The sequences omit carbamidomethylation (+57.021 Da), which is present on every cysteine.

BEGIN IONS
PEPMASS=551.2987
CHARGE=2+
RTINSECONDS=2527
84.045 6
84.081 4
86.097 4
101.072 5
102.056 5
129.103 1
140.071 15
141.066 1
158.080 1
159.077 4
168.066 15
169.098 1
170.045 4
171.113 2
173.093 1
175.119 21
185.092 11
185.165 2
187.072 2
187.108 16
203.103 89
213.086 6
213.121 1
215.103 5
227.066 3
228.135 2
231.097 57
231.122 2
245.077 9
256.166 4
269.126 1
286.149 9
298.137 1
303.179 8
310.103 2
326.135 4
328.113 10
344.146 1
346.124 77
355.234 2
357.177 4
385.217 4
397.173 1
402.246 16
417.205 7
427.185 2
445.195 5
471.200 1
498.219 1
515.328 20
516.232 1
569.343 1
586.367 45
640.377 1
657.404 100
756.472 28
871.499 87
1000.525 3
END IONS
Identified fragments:
mz,ion
175.119,y1
303.179,y2
402.246,y3
515.328,y4
586.367,y5
657.404,y6
756.472,y7
871.499,y8
231.097,b2
346.124,b3
445.195,b4
516.232,b5
286.149,y2-17
385.217,y3-17
569.343,y5-17
640.377,y6-17
213.086,b2-18
328.113,b3-18
427.185,b4-18
498.219,b5-18
203.103,a2
171.113,VA internal
187.108,DV-28 internal
215.103,DV internal
227.066,ED-18 internal
228.135,VQ internal
245.077,ED internal
256.166,AAL internal
326.135,EDV-18 internal
344.146,EDV internal
355.234,VAAL internal
357.177,DVAA internal
84.045,E-18 immonium
86.097,L/I immonium
101.072,Q immonium
102.056,E immonium
Sequence: TEDVAALVQR [99%]
Mods: none | Formula: C46H80N14O17 | Theoretical neutral mass: 1100.5826 Da | Matched intensity: 89% | Cleavages seen: 8 of 9 | Measured neutral mass: 1100.583 Da | Order not shown by the fragments: T1-E2

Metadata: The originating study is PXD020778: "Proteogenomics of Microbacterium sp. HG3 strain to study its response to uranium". This sample is of Microbacterium sp. origin. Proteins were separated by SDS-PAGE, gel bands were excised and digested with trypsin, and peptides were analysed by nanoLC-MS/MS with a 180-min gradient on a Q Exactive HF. Conditions of this sample: strain: HG3. Digestion protease: trypsin. The peptides were measured on Q Exactive HF.